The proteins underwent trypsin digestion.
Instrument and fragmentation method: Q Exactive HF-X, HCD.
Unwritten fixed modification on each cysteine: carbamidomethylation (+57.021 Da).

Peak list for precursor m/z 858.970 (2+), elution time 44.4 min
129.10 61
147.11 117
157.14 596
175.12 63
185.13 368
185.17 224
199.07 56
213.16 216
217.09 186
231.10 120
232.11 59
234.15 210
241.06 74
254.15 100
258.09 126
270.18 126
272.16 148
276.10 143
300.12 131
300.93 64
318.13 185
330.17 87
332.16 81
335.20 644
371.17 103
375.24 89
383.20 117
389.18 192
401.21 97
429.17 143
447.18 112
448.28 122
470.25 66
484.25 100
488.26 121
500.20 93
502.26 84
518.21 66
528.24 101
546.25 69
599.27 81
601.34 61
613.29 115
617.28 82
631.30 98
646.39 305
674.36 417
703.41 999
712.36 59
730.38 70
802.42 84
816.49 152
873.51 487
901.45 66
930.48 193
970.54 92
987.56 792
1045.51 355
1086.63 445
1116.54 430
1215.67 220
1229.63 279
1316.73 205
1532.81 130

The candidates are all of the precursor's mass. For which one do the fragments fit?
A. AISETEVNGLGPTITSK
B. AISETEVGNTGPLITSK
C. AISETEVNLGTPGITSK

Pick A, AISETEVNGLGPTITSK. Matched b and y ions stand at 17 for A, 14 for B and 15 for C.

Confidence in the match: 0.99
Explained peaks:
703.41 y7
987.56 y10
335.20 y3
157.14 a2
873.51 y9
1086.63 y11
185.13 b2
646.39 y6
1215.67 y12
234.15 y2
1316.73 y13
217.09 int SE
318.13 int SET
816.49 y8
272.16 b3
300.12 int SET-H2O
1532.81 y15
448.28 y4
231.10 int ET
383.20 b4-H2O
147.11 y1
613.29 b6-H2O
447.18 int SETE
484.25 b5-H2O
254.15 b3-H2O
631.30 b6
401.21 b4
970.54 y10-NH3
330.17 int ISE
502.26 b5
730.38 b7
901.45 b9
129.10 y1-H2O
712.36 b7-H2O
199.07 int SE-H2O